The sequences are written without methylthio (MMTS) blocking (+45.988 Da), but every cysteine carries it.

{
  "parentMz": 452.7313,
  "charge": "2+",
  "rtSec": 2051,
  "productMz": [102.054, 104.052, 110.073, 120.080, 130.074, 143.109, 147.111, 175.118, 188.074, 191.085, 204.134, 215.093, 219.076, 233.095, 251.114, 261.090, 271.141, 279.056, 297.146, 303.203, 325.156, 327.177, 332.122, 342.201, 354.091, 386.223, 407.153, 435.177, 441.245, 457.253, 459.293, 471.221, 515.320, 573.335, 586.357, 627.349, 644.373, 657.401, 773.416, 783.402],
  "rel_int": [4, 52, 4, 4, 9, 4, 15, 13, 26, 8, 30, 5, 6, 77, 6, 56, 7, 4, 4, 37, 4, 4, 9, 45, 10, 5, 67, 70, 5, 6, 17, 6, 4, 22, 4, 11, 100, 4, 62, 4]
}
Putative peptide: MEANGVVGK 99%
PTMs: none
Elemental formula: C37H65N11O13S
Error: -0.4 ppm
Intensity explained: 59%
Bond coverage: 7 of 8
Protein's organism: Heligmosomoides polygyrus
Measured neutral mass: 903.448 Da
Order not fixed by the main ion series: G5-V6
Ions assigned: {"102.05": "E immonium", "104.05": "M immonium", "147.11": "y1", "204.13": "y2", "233.10": "a2", "261.09": "b2", "271.14": "NGV internal", "303.20": "y3", "459.29": "y5", "573.34": "y6", "627.35": "y7-NH3", "644.37": "y7", "773.42": "y8"}

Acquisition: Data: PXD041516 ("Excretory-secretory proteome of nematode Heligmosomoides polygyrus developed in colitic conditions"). Organism of origin: Heligmosomoides polygyrus bakeri. Experimental condition: material: excretory-secretory products; time: L4 stage (6 days post infection). Enzymatic digestion was performed using trypsin. Instrument | LTQ Orbitrap Elite.